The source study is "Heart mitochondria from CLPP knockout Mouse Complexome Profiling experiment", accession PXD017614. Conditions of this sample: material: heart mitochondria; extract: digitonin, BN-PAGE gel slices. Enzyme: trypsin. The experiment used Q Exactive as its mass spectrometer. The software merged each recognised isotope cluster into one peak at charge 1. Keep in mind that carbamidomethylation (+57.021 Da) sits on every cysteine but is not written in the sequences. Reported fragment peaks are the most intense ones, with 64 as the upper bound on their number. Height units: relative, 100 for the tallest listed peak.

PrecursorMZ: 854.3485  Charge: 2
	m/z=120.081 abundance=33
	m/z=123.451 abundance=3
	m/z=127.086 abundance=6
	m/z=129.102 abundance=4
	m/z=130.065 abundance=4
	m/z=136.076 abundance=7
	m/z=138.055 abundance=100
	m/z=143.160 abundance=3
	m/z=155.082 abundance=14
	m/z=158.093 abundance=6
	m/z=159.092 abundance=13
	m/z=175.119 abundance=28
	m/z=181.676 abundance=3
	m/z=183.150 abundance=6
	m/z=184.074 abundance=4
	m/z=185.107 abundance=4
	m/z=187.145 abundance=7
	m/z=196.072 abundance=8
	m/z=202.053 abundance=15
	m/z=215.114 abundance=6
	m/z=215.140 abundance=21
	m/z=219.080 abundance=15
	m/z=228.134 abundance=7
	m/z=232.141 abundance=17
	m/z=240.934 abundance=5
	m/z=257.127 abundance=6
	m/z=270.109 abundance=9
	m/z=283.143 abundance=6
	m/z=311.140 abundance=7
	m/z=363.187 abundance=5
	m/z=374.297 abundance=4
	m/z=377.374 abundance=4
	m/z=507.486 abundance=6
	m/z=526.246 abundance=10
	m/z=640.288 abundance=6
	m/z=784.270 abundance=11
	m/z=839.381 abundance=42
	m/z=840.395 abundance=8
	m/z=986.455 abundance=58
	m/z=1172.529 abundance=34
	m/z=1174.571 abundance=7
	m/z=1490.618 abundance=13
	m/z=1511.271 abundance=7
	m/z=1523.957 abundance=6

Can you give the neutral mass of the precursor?
The calculation (m/z − 1.00728) × 2 returns 1706.682 Da.

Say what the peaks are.
175.119  y(1) +R
232.141  y(2) +G
363.187  y(3) +M
526.246  y(4) +Y
640.288  y(5) +N
839.381  y(7) +AQ
986.455  y(8) +F
1172.529  y(9) +W
219.080  b(2) +AM[Oxidation]
158.093  y(1)-17
215.114  y(2)-17
155.082  b(2)-64
270.109  b(3)-64
120.081  immonium F
136.076  immonium Y
159.092  immonium W

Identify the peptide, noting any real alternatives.
AM[Oxidation]DSDWFAQNYMGR
Confidence in the match: 99%

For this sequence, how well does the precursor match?
Computed m/z 854.3481, giving +0.4 ppm error.

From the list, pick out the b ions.
b2.

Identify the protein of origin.
Trifunctional enzyme subunit beta, mitochondrial (Hadhb, Q99JY0), residues 393 to 406.